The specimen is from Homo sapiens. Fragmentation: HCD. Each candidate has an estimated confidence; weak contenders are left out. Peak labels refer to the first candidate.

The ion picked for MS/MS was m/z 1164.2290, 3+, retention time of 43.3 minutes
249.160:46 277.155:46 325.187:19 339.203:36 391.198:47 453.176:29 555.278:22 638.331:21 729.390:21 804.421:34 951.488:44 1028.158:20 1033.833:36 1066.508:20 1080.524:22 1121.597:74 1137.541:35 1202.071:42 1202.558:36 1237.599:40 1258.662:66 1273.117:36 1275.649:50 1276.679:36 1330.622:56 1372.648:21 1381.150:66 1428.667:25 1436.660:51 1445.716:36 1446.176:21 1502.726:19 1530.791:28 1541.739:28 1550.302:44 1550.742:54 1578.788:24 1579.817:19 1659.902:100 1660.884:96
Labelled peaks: 804.42 -> y8, 951.49 -> y9 +F, 1121.60 -> y11 +GL, 1258.66 -> y12 +H, 1080.52 -> y20^2+, 1137.54 -> y21^2+ +N, 1202.07 -> y22^2+ +E, 1237.60 -> y23^2+ +A, 1273.12 -> y24^2+ +A, 1381.15 -> y26^2+ +TD, 1033.83 -> y29^3+ +PLQ, 277.16 -> b2 +YL, 391.20 -> b3 +N, 729.39 -> b6 +PLQ, 1330.62 -> b12, 1372.65 -> y26-NH3^2+, 1436.66 -> y27-NH3^2+, 1541.74 -> y29-NH3^2+, 249.16 -> a2, 325.19 -> LNP internal, 339.20 -> PLQ internal, 555.28 -> PLQTD internal
Candidate: YLNPLQTDAAENNVC(cam)DINSVHGLFATGTIEGR selected as M+1 (highly likely)
Modifications: carbamidomethylation on C15 | Elemental formula: C149H233N43O52S | Monoisotopic mass: 3488.6630 Da | Cleavages seen: 12 of 31 | Precursor neutral mass: 3489.665 Da (M+1 peak) | Residues whose order the peaks leave open: Y1-L2, P4-Q6, T7-D8, N13-V20, G22-L23, A25-R32